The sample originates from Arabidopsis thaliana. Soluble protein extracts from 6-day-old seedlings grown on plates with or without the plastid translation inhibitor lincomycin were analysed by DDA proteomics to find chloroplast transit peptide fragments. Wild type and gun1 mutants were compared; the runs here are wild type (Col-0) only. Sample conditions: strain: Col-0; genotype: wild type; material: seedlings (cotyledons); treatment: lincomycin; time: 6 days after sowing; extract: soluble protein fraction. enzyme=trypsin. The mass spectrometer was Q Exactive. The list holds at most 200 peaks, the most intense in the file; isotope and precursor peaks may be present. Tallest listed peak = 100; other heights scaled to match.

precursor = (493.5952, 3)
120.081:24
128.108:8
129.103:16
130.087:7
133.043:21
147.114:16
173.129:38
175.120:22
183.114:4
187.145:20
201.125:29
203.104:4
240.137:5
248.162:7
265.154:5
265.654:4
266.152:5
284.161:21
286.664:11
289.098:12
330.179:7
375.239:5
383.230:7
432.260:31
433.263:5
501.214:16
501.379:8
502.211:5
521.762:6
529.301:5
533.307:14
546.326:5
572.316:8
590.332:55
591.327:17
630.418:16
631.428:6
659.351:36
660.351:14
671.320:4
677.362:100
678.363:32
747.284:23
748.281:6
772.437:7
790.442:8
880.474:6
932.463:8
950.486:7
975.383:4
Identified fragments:
  133.043 imm(C(cam))
  173.129 a2
  175.120 y1
  183.114 b2-H2O
  201.125 b2
  203.104 int. TT
  284.161 b3-H2O
  286.664 y6-H2O 2+
  289.098 int. QC[Carbamidomethyl]
  330.179 y7-H2O 2+
  375.239 y3
  383.230 b4-H2O
  432.260 y4
  433.263 y4 M+1
  529.301 b5
  533.307 y5
  572.316 y6-H2O
  590.332 y6
  659.351 y7-H2O
  660.351 y7-H2O M+1
  671.320 b6-H2O
  677.362 y7
  678.363 y7 M+1
  772.437 y8-H2O
  790.442 y8
  932.463 y9-H2O
  950.486 y9
Putative peptide: VTTVQC[Carbamidomethyl]LSGTGSLR (confident, 99%)
Modifications: carbamidomethylation on C6 | Formula: C60H107N19O22S | Theoretical neutral mass: 1477.7559 Da | Error: +5.3 ppm | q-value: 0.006 | Measured neutral mass: 1477.764 Da | Order not fixed by the main ion series: V1-T2, T3-Q5, S12-L13